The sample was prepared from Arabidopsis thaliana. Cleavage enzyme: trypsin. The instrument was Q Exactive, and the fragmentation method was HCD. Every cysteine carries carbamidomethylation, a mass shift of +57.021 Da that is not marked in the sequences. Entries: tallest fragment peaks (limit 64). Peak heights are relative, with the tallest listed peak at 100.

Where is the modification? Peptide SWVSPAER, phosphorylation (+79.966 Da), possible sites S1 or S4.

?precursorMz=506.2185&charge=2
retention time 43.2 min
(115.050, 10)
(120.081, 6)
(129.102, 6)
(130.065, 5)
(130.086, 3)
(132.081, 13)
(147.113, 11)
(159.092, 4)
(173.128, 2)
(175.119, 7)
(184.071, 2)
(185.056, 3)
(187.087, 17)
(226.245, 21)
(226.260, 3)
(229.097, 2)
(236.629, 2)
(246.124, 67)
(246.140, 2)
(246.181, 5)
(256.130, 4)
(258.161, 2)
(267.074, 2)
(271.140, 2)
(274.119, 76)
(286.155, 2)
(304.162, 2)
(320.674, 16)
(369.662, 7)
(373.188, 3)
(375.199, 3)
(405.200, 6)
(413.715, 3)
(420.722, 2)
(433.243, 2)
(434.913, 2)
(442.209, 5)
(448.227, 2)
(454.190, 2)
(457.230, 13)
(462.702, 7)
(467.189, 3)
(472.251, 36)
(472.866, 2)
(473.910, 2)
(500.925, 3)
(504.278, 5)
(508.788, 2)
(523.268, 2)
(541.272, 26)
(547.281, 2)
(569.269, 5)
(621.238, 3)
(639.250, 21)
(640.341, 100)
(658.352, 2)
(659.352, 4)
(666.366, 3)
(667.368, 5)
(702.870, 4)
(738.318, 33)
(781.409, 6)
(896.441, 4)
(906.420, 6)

The peptide is SWVS[+79.9663]PAER; the site is S4. Judged by b2 at 274.119, y5 at 639.250 and y6 at 738.318, the fit is to S4 and not to S1.

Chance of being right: 99%
Annotation: 175.12 y1 | 304.16 y2 | 375.20 y3 | 472.25 y4 | 236.63 y4 2+ | 639.25 y5 | 738.32 y6 | 369.66 y6 2+ | 462.70 y7 2+ | 274.12 b2 | 373.19 b3 | 541.27 y5-H3PO4 | 621.24 y5-H2O | 271.14 y5-H3PO4 2+ | 640.34 y6-H3PO4 | 320.67 y6-H3PO4 2+ | 413.72 y7-H3PO4 2+ | 454.19 y7-NH3 2+ | 442.21 b4-H3PO4 | 246.12 a2 | 457.23 parent-H3PO4 2+ | 258.16 int. WV-CO | 267.07 int. VS[+79.9663] | 286.16 int. WV | 159.09 immonium W